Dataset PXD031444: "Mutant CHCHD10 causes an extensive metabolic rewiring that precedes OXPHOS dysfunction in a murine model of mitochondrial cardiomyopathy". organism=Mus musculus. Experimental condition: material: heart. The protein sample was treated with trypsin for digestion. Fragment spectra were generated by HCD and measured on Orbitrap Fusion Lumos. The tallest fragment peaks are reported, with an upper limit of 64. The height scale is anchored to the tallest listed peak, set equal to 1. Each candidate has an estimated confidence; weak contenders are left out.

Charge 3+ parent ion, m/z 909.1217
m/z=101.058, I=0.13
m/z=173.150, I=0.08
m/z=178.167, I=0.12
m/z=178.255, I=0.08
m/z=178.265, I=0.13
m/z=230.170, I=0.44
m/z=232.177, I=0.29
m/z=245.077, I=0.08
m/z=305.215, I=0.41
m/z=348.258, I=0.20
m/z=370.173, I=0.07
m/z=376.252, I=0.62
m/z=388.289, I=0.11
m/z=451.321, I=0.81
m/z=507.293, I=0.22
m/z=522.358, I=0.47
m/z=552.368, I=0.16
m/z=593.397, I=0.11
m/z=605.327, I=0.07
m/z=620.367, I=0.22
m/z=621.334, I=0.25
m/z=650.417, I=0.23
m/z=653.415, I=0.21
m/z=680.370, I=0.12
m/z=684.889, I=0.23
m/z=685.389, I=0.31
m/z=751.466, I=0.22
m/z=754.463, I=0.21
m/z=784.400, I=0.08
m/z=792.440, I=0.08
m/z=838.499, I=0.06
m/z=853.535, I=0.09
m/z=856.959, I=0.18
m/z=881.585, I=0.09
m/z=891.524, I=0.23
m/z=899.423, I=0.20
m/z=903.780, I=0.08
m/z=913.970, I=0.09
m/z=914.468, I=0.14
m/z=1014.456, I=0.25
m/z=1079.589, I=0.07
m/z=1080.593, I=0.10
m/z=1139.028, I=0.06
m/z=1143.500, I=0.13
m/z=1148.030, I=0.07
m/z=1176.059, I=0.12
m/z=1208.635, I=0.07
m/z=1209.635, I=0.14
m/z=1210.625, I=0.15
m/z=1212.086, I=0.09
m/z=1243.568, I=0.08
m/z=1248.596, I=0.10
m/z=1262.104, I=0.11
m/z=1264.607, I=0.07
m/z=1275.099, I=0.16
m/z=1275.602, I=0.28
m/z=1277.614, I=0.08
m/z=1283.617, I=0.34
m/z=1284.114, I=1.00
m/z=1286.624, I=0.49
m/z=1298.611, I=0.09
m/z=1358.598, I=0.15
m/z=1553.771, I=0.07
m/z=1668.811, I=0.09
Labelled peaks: tag ion (305.215); a1+ (348.258); b1+ (376.252); y1+ (451.321); b2+ (507.293); y2+ (552.368); y8++ (620.367); b3+ (621.334); y3+ (653.415); y9++ (684.889); y9++ M+1 (685.389); y4+ (754.463); b4+ (784.400); y5+ (853.535); b5+ (899.423); y13++ (913.970); y13++ M+1 (914.468); b6+ (1014.456); b7+ (1143.500)
Ranking: {"[+304.2071]-AMNYDDEVDETREVTTTK[+304.2071]": "secure"}
Calculated mass: 2724.3409 Da
Mass error: +0.9 ppm
Explained intensity: 39%
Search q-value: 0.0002
Measured neutral mass: 2724.343 Da
Order not fixed by the main ion series: V8-D9, T11-E13